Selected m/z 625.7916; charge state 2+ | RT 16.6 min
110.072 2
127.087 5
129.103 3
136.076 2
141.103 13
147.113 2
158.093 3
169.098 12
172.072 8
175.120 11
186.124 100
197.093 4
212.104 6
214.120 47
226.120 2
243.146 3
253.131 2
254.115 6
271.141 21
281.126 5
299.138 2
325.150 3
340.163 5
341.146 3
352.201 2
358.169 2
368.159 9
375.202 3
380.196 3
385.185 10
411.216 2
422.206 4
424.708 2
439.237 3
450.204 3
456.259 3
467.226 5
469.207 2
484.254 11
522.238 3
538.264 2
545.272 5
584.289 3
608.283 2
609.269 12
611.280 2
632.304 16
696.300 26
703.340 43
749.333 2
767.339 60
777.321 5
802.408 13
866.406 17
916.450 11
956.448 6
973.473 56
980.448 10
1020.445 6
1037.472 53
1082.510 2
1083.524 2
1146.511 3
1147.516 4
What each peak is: [(158.093, "y1-NH3"), (172.072, "internal-GN"), (175.120, "y1"), (186.124, "a2"), (197.093, "b2-NH3"), (214.120, "b2"), (243.146, "a3"), (253.131, "b3-H2O"), (254.115, "b3-NH3"), (271.141, "b3"), (358.169, "y3-NH3"), (368.159, "b4-NH3"), (375.202, "y3"), (385.185, "b4"), (456.259, "a5"), (467.226, "b5-NH3"), (484.254, "b5"), (522.238, "y4"), (538.264, "b6-NH3"), (545.272, "y5-CH4SO"), (609.269, "y5"), (632.304, "y6-CH4SO"), (696.300, "y6"), (703.340, "y7-CH4SO"), (749.333, "y7-H2O"), (767.339, "y7"), (802.408, "y8-CH4SO"), (866.406, "y8"), (916.450, "y9-CH4SO"), (973.473, "y10-CH4SO"), (980.448, "y9"), (1020.445, "y10-NH3"), (1037.472, "y10")]
Leading candidate: NVGNVASSM[+15.9949]AER
Estimated probability: 99%
Error: -2.8 ppm
Explained intensity: 83%
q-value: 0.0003
From protein: Prohibitin (Phb2, A8DYI6)
Measured neutral mass: 1249.569 Da
Residues whose order the peaks leave open: N1-V2, A10-E11

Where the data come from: Species: Drosophila melanogaster. Sample conditions: strain: Schneider 2 (S2) cells; material: cultured cells; medium: Sf-900II serum-free medium. Cleaved with trypsin.